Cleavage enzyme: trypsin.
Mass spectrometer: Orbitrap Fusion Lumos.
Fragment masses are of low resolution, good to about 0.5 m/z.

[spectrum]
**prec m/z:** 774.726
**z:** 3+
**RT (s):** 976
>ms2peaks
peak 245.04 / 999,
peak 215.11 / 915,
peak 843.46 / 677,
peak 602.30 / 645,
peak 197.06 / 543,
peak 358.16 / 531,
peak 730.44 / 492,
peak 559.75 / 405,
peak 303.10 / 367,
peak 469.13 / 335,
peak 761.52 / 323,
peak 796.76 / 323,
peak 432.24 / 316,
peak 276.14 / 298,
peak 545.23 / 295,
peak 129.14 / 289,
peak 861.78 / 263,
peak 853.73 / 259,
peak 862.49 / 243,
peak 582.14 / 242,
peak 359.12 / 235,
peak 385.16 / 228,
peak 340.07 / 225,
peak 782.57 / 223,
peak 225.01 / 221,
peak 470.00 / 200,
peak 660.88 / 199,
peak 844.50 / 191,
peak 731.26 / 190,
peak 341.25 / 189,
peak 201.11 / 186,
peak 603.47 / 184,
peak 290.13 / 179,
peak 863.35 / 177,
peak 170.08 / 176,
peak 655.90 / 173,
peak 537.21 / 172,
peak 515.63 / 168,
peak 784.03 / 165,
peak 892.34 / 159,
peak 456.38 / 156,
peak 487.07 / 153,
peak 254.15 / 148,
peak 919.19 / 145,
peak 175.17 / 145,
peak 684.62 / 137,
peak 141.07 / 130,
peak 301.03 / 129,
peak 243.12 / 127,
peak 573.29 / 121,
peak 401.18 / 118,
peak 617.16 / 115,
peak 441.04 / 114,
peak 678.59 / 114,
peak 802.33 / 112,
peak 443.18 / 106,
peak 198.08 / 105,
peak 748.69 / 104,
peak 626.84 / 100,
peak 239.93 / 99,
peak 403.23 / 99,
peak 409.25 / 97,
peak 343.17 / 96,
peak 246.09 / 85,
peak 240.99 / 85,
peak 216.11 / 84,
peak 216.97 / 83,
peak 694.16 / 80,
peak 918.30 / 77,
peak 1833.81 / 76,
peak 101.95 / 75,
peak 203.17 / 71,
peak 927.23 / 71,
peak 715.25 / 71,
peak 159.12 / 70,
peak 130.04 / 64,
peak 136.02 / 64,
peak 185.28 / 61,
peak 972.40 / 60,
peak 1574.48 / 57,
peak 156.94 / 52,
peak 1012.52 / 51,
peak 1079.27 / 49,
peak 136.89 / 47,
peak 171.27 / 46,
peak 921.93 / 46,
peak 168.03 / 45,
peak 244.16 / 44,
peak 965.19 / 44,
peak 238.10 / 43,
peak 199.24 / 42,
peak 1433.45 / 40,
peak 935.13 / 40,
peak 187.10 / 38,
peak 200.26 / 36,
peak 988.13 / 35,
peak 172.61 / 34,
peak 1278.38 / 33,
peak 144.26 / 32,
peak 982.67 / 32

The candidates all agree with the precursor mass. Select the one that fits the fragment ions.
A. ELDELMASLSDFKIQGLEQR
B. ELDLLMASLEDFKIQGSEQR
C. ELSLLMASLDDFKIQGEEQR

A
The matched b and y ions number 20 for A, 9 for B and 7 for C.

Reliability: 0.99
Annotation:
101.95: a1
175.17: y1
215.11: a2
243.12: b2
303.10: y2
340.07: b3-H2O
358.16: b3
432.24: y3
441.04: y11^3
469.13: b4-H2O
487.07: b4
545.23: y4 or b10^2
559.75: y9^2
602.30: y5
603.47: y5 isotope
617.16: y10^2
655.90: y17^3
660.88: y11^2
694.16: y18^3
730.44: y6
796.76: y14^2 or b14^2
802.33: b7
843.46: y7
844.50: y7 isotope
861.78: y15^2